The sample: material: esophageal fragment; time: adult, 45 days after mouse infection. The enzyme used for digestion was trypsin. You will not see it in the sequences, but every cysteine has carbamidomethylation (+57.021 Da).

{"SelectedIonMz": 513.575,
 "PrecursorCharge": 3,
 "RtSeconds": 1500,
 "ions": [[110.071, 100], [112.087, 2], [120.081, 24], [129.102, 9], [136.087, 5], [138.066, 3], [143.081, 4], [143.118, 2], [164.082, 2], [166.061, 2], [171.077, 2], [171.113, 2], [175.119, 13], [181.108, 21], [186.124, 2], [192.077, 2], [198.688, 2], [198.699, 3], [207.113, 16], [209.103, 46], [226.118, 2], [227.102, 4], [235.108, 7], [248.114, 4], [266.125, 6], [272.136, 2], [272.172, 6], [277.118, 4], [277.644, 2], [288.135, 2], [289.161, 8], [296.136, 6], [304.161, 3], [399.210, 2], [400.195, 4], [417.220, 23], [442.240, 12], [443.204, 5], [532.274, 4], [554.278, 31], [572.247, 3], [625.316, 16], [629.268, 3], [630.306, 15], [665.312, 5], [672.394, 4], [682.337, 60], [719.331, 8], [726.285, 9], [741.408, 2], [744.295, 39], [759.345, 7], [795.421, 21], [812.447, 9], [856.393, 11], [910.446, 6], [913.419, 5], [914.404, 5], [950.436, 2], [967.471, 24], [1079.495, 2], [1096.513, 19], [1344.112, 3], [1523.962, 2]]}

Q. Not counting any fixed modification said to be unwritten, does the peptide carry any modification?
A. No, there is none to report.

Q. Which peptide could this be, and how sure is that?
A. HASFEGDLGAHQNR, 0.99

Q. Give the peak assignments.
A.
immonium H 110.071
y6 682.337
b2 209.103
b7 744.295
y4 554.278
immonium F 120.081
y9 967.471
y3 417.220
a2 181.108
y7 795.421
y10 1096.513
y5 625.316
int SF-CO 207.113
y1 175.119
b7-H2O 726.285
y2 289.161
int SF 235.108
y8 910.446
b3 296.136
int HQ 266.125
b4 443.204
y6-NH3 665.312
b9 914.404
y3-NH3 400.195
int FE 277.118
b6 629.268
b5 572.247
y2-NH3 272.136
y9-NH3 950.436
immonium R-NH3 112.087
int LG 171.113
y4(2+) 277.644
int LG-CO 143.118
y3-H2O 399.210
y10-NH3 1079.495

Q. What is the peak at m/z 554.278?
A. m/z 554.278: y4, the last 4 residues (HQNR), charge 1+.

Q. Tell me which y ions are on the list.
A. y1, y2, y3, y4, y5, y6, y7, y8, y9 and y10.